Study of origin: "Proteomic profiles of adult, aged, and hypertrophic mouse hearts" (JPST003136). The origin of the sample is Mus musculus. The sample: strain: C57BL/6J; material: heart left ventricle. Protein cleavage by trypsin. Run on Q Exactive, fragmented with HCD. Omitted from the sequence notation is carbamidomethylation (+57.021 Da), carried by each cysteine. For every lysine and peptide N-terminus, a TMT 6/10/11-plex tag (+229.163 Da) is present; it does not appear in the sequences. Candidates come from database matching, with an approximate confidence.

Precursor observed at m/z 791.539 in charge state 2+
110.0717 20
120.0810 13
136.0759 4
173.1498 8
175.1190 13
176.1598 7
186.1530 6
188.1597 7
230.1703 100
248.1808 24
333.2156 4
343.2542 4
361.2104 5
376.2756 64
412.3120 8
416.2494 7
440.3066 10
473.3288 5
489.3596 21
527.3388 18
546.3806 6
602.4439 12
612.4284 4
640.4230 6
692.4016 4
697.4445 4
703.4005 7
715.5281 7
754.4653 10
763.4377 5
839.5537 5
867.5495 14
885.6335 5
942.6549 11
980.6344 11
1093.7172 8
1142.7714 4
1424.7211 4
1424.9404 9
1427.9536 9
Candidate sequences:
1. PLSIGGIIILK	confident, 99%
Molecular formula: C70[13C]8H138N14[15N]2O17 | Monoisotopic mass: 1581.0635 Da | Explained intensity: 65% | Cleavages seen: 9 of 10 | Order taken from the database: P1-L2
Explained peaks: tag ion at 230.1703 | y1 at 376.2756 | a2 at 412.3120 | b2 at 440.3066 | y2 at 489.3596 | b3 at 527.3388 | y3 at 602.4439 | a4 at 612.4284 | b4 at 640.4230 | b5 at 697.4445 | y4 at 715.5281 | b6 at 754.4653 | a7 at 839.5537 | b7 at 867.5495 | y6 at 885.6335 | y7 at 942.6549 | b8 at 980.6344 | b9 at 1093.7172 | y9 at 1142.7714